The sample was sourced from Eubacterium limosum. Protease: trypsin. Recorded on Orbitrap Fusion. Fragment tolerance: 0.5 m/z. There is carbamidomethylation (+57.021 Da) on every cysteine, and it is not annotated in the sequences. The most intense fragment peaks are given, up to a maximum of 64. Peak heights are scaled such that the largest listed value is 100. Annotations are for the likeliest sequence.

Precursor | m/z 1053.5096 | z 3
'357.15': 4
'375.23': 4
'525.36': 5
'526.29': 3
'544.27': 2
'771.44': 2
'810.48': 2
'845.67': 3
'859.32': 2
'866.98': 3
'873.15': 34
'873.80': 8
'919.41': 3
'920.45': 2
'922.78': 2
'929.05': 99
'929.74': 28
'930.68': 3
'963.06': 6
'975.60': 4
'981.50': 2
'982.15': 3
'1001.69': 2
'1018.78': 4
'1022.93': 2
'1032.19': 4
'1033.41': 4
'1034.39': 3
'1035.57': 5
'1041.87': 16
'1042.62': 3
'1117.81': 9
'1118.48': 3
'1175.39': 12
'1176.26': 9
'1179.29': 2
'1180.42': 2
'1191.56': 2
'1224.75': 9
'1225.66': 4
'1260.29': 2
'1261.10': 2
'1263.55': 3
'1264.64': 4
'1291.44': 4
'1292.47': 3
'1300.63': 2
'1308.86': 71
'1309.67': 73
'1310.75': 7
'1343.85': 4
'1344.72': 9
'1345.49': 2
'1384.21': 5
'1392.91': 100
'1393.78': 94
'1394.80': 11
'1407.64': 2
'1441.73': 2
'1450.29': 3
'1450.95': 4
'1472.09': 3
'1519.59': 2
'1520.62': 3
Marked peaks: 919.41 = y7; 1291.44 = y11; 845.67 = y15++; 1117.81 = y21++; 1175.39 = y22++; 1224.75 = y23++; 1308.86 = y25++; 873.15 = y25+++; 929.05 = y27+++; 810.48 = b9; 1450.29 = b29++; 525.36 = b6-H2O; 1392.91 = y27++ or b28++; 920.45 = y7 isotope; 1292.47 = y11 isotope
Interpretation: TDGTPAPAVDTSGTVVAVLDTGVDYDHEDLK [99%]
PTMs: none
Molecular formula: C135H212N34O53
Mass error: +4.1 ppm
Explained intensity: 49%
Bonds covered: 9 of 30
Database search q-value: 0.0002
Measured neutral mass: 3157.507 Da